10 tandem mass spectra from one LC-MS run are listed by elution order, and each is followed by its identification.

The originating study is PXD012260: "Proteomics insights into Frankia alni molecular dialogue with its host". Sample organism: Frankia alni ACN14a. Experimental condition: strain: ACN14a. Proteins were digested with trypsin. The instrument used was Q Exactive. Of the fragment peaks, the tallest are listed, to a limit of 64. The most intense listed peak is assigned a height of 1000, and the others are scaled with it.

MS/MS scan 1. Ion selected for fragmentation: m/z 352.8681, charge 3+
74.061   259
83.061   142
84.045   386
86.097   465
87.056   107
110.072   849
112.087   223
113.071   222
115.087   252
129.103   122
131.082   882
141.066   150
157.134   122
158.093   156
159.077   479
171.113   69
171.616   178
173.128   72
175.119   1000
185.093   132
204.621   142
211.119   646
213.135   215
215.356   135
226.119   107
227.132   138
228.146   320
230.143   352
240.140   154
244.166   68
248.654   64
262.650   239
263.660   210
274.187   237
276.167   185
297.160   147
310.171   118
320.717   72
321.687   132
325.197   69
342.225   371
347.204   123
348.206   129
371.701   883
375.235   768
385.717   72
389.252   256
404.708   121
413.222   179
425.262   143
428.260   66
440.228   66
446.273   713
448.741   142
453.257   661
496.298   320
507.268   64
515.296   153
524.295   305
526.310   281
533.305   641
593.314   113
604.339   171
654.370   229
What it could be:
* ARPQASATVR (confidence 99%)
Chemical formula: C43H77N17O14
Share of listed intensity explained: 47%
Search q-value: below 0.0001
Assigned peaks: y1 +R = 175.119; y2 +V = 274.187; y3 +T = 375.235; y4 +A = 446.273; y5 +S = 533.305; y6 +A = 604.339; b2 +AR = 228.146; b3 +P = 325.197; b4 +Q = 453.257; b4^2 = 227.132; b5 +A = 524.295; b5^2 = 262.650; y1-17 = 158.093; y4-18 = 428.260; y5-18 = 515.296; b2-17 = 211.119; b5-17 = 507.268; b6-18 = 593.314; b6-18^2 = 297.160; a4 = 425.262; a5 = 496.298; T immonium = 74.061; Q-17 immonium = 84.045; R-17 immonium = 112.087

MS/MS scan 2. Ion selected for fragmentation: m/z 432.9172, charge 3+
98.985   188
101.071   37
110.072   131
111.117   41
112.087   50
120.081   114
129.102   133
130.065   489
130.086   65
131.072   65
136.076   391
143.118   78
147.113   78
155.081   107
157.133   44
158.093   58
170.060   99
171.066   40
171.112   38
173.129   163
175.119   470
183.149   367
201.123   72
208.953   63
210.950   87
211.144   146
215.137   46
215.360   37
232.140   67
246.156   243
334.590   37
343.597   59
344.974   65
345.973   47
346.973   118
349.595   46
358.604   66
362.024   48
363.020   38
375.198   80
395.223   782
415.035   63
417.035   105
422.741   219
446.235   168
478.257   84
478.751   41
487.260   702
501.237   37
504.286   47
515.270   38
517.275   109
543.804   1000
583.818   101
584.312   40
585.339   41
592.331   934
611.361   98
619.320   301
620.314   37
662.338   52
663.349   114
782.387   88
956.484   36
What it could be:
* IPLENQGLTRR (confidence 99%)
Chemical formula: C55H97N19O17
Share of listed intensity explained: 53%
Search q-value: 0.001
Assigned peaks: y1 +R = 175.119; y7^2 = 422.741; y8^2 +E = 487.260; y9^2 +L = 543.804; y10^2 +P = 592.331; y10^3 = 395.223; b2 +IP = 211.144; y1-17 = 158.093; y8-17 = 956.484; y8-18^2 = 478.257; y8-17^2 = 478.751; y10-17^2 = 583.818; a2 = 183.149; internal GL-28 = 143.118; internal GL = 171.112; internal LT = 215.137; Q immonium = 101.071; R-17 immonium = 112.087

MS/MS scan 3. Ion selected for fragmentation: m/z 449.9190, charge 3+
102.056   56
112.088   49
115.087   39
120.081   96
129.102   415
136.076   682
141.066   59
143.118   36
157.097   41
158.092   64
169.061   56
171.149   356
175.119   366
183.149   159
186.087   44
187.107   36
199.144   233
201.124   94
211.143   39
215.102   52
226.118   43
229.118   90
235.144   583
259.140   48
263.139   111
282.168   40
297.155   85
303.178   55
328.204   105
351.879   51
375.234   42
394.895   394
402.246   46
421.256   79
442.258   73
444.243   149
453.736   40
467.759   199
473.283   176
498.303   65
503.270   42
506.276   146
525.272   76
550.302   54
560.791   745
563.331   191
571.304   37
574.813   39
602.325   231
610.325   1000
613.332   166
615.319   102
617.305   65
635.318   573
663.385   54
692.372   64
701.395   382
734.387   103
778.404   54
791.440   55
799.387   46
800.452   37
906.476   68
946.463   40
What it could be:
* KVADRDLEFVR (confidence 99%)
Chemical formula: C59H98N18O18
Share of listed intensity explained: 31%
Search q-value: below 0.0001
Assigned peaks: y1 +R = 175.119; y3 +FV = 421.256; y4 +E = 550.302; y5 +L = 663.385; y6 +D = 778.404; y7^2 +R = 467.759; y8^2 +D = 525.272; y9^2 +A = 560.791; y10^2 +V = 610.325; y1-17 = 158.092; b2-17 = 211.143; p-17^3 = 444.243; E immonium = 102.056; R-17 immonium = 112.088; F immonium = 120.081

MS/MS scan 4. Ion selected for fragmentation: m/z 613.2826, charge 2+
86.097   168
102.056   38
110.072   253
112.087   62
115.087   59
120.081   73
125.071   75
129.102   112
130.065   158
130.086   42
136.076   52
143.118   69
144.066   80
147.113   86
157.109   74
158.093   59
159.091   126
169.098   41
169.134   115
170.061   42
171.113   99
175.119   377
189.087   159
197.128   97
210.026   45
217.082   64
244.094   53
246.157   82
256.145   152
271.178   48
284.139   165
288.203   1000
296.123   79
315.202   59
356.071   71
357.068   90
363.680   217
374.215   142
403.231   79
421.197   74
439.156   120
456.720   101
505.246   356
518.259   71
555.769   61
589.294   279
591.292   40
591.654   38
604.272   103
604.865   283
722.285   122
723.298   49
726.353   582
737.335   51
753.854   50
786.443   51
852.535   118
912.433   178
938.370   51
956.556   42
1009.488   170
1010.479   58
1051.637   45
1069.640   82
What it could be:
* DTPWHADDLR (confidence 99%)
Chemical formula: C53H76N16O18
Share of listed intensity explained: 67%
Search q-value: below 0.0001
Assigned peaks: y1 +R = 175.119; y2 +L = 288.203; y3 +D = 403.231; y4 +D = 518.259; y5 +A = 589.294; y6 +H = 726.353; y6^2 = 363.680; y7 +W = 912.433; y7^2 = 456.720; y8 +P = 1009.488; y8^2 = 505.246; y9^2 +T = 555.769; b2 +DT = 217.082; b8 = 938.370; y1-18 = 157.109; y1-17 = 158.093; y2-17 = 271.178; b3-18 = 296.123; a2 = 189.087; p-18^2 = 604.272; internal PW-28 = 256.145; internal PW = 284.139; internal PWH = 421.197; internal HADD = 439.156; internal PWHADD = 722.285; L/I immonium = 86.097; H immonium = 110.072; R-17 immonium = 112.087; W immonium = 159.091

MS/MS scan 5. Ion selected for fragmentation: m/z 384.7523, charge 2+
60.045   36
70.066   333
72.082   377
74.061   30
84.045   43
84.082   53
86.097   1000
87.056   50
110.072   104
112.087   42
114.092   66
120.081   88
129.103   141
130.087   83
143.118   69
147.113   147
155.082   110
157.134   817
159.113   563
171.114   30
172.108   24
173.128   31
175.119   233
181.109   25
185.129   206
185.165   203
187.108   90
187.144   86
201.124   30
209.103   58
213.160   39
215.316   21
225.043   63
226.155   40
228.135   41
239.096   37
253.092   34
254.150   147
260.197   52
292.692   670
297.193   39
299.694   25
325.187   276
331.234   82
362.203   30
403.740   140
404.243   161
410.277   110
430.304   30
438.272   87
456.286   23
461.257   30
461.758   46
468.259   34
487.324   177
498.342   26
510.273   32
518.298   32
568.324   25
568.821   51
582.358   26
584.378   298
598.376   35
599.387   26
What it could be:
* ALPGVALK (confidence 99%)
Chemical formula: C36H65N9O9
Share of listed intensity explained: 65%
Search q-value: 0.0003
Assigned peaks: y1 +K = 147.113; y2 +L = 260.197; y3 +A = 331.234; y4 +V = 430.304; y5 +G = 487.324; y6 +P = 584.378; y6^2 = 292.692; b2 +AL = 185.129; b5 +PGV = 438.272; y1-18 = 129.103; y1-17 = 130.087; a2 = 157.134; a5 = 410.277; internal VA-28 = 143.118; internal PG = 155.082; internal VA = 171.114; internal GVA = 228.135; internal PGV = 254.150; internal PGVA = 325.187; P immonium = 70.066; V immonium = 72.082; K-17 immonium = 84.082; L/I immonium = 86.097

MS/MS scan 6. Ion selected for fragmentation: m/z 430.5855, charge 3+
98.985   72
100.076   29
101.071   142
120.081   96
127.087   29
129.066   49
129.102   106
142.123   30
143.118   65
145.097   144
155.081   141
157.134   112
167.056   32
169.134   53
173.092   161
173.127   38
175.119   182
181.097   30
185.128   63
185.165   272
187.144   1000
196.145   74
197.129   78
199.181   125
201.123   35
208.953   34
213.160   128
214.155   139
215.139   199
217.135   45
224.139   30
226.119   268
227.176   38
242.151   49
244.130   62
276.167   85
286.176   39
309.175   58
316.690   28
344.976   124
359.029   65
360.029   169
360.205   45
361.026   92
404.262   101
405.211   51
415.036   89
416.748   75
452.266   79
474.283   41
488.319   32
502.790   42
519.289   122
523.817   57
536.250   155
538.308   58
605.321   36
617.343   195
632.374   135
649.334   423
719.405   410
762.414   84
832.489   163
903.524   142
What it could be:
* TLATALSLDTKR (confidence 99%)
Chemical formula: C55H100N16O19
Share of listed intensity explained: 44%
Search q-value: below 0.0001
Assigned peaks: y1 +R = 175.119; y3 +TK = 404.262; y4 +D = 519.289; y5 +L = 632.374; y5^2 = 316.690; y6 +S = 719.405; y6^2 = 360.205; y7 +L = 832.489; y7^2 = 416.748; y8 +A = 903.524; y8^2 = 452.266; y9^2 +T = 502.790; y10^2 +A = 538.308; b2 +TL = 215.139; b3 +A = 286.176; b2-18 = 197.129; a2 = 187.144; internal ATA-18 = 226.119; internal ATA = 244.130

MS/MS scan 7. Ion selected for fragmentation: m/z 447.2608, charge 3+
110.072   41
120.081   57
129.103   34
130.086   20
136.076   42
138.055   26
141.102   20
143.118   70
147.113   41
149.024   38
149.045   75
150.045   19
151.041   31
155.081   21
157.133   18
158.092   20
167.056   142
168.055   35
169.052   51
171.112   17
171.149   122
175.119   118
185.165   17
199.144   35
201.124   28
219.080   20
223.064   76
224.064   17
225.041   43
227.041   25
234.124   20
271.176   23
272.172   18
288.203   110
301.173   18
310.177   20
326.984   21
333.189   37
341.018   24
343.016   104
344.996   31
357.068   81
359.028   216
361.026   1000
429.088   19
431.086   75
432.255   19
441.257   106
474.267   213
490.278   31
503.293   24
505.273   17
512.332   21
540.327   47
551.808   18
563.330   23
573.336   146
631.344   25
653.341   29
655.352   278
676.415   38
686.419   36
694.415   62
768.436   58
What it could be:
* VVPGLTAAQAVASR (confidence 90%)
Chemical formula: C58H102N18O18
Share of listed intensity explained: 12%
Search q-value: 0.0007
Assigned peaks: y1 +R = 175.119; y3 +AS = 333.189; y4 +V = 432.255; y5 +A = 503.293; y6 +Q = 631.344; b2 +VV = 199.144; y1-17 = 158.092; a2 = 171.149; p-18^3 = 441.257

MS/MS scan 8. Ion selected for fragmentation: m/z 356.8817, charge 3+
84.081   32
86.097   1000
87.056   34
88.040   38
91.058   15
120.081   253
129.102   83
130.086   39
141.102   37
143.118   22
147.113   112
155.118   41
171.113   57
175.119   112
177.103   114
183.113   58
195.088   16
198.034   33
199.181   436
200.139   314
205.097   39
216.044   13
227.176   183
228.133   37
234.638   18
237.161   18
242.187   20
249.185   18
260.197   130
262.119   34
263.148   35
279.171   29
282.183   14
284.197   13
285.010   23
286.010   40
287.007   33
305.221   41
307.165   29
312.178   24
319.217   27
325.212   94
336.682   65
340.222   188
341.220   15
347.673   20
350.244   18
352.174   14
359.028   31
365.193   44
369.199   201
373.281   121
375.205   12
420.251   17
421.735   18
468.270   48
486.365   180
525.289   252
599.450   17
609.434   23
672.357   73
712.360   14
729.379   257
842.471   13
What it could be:
* LLLGFGVGHR (confidence 99%)
Chemical formula: C50H81N15O11
Share of listed intensity explained: 62%
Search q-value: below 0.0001
Assigned peaks: y1 +R = 175.119; y2 +H = 312.178; y3 +G = 369.199; y4 +V = 468.270; y4^2 = 234.638; y5 +G = 525.289; y5^2 = 263.148; y6 +F = 672.357; y6^2 = 336.682; y7 +G = 729.379; y7^2 = 365.193; y8 +L = 842.471; y8^2 = 421.735; b2 +LL = 227.176; y3-17 = 352.174; a2 = 199.181; internal LG-28 = 143.118; internal LG = 171.113; internal GF-28 = 177.103; internal GH = 195.088; internal GF = 205.097; internal GFG = 262.119; internal LLG = 284.197; internal LGFG = 375.205; L/I immonium = 86.097; F immonium = 120.081

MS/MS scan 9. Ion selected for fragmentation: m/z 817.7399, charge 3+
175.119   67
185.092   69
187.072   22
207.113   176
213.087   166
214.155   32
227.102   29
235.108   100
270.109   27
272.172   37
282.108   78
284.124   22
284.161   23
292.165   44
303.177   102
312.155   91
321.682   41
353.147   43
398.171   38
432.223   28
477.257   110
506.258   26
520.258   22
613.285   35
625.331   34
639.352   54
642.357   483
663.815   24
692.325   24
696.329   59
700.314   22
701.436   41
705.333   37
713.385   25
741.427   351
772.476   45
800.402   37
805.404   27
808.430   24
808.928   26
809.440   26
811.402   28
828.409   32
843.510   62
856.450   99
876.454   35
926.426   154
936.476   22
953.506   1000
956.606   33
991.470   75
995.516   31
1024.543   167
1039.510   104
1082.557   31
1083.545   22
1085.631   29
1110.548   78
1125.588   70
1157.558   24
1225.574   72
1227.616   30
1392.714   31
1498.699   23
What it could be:
* SFYKLGDDIADTTAPDVPIEQR (confidence 99%)
Chemical formula: C108H167N27O38
Share of listed intensity explained: 79%
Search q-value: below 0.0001
Assigned peaks: y1 +R = 175.119; y2 +Q = 303.177; y3 +E = 432.223; y5 +PI = 642.357; y5^2 = 321.682; y6 +V = 741.427; y7 +D = 856.450; y8 +P = 953.506; y8^2 = 477.257; y9 +A = 1024.543; y10 +T = 1125.588; b2 +SF = 235.108; b3 +Y = 398.171; b5 +KL = 639.352; b7 +GD = 811.402; b8 +D = 926.426; b9 +I = 1039.510; b9^2 = 520.258; b10 +A = 1110.548; b11 +D = 1225.574; b11^2 = 613.285; b12^2 +T = 663.815; b14 +TA = 1498.699; y5-17 = 625.331; y8-17 = 936.476; b13-18^2 = 705.333; a2 = 207.113; a10 = 1082.557; internal PD-28 = 185.092; internal AD = 187.072; internal PD = 213.087; internal APD = 284.124; internal YK = 292.165; internal PDV = 312.155

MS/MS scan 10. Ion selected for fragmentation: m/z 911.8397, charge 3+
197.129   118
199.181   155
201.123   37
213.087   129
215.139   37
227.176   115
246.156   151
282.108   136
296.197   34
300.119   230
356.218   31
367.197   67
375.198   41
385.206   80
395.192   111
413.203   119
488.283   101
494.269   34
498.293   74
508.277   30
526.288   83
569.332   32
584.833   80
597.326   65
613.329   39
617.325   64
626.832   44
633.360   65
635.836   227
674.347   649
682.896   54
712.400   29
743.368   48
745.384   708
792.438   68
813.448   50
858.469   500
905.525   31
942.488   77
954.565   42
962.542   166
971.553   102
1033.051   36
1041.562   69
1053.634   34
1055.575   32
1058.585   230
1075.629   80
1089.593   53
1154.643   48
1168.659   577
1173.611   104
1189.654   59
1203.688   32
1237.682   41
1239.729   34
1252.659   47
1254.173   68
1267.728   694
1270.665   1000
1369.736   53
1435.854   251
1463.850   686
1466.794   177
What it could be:
* LLESLLERVDVPVPDSLLAGEIEAR (confidence 99%)
Chemical formula: C121H205N31O40
Share of listed intensity explained: 87%
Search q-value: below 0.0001
Assigned peaks: y2 +AR = 246.156; y3 +E = 375.198; y4 +I = 488.283; y5 +E = 617.325; y6 +G = 674.347; y7 +A = 745.384; y8 +L = 858.469; y9 +L = 971.553; y10 +S = 1058.585; y11 +D = 1173.611; y12 +P = 1270.665; y12^2 = 635.836; y13 +V = 1369.736; y14 +P = 1466.794; y19^2 = 1033.051; y20^2 +L = 1089.593; y22^2 +SL = 1189.654; y23^2 +E = 1254.173; b2 +LL = 227.176; b3 +E = 356.218; b8 = 954.565; b9 +V = 1053.634; b10 +D = 1168.659; b10^2 = 584.833; b11 +V = 1267.728; b12^2 +P = 682.896; b13 +V = 1463.850; y10-17 = 1041.562; y12-18 = 1252.659; y12-18^2 = 626.832; a2 = 199.181; a11 = 1239.729; a13 = 1435.854; internal VP = 197.129; internal SL = 201.123; internal PD = 213.087; internal PDS-18 = 282.108; internal VPV = 296.197; internal PDS = 300.119; internal PDSL = 413.203; internal PDSLL = 526.288; internal PDSLLA = 597.326
Apparently also in the isolation window: TITIGFQGVLSGDNQQLGLNALYGVR, charge 3, m/z 912.16; its peaks: b2 = 215.139; y4 = 494.269; b6 = 633.360; y7 = 792.438; y8 = 905.525; y9 = 962.542; y10 = 1075.629; y11 = 1203.688